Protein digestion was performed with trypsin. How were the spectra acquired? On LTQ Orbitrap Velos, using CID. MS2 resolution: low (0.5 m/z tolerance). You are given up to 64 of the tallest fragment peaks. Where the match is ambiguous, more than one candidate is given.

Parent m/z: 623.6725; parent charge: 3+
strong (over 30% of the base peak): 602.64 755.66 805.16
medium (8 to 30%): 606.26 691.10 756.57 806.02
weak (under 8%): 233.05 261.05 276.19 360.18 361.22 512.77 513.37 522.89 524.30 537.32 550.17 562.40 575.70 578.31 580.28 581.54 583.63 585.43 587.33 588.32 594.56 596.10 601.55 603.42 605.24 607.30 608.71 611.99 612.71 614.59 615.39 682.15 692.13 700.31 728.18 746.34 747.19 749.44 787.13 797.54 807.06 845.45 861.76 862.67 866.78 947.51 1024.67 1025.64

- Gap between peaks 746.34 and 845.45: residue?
  A difference of 99.11 is observed; it matches valine (V), residue mass 99.07.

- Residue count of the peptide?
  Residues: 16.

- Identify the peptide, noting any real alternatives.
  * M(+15.99)IVEEQVPVKPVVEEK: 0.99

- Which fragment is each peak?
  a2 = 233.05, b2 = 261.05, b3 = 360.18, b3 isotope = 361.22, y10 2+ = 562.40, y12 2+ = 691.10, b6 = 746.34, b6 isotope = 747.19, y13 2+ = 755.66, y14 2+ = 805.16, b7 = 845.45, y9 = 1024.67, y9 isotope = 1025.64

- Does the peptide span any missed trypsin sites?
  Count: 0.

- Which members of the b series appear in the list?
  b2, b3, b6 and b7.

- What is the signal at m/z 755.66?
  What appears at m/z 755.66 is y13 2+, namely the last 13 residues (EEQVPVKPVVEEK), charge 2+.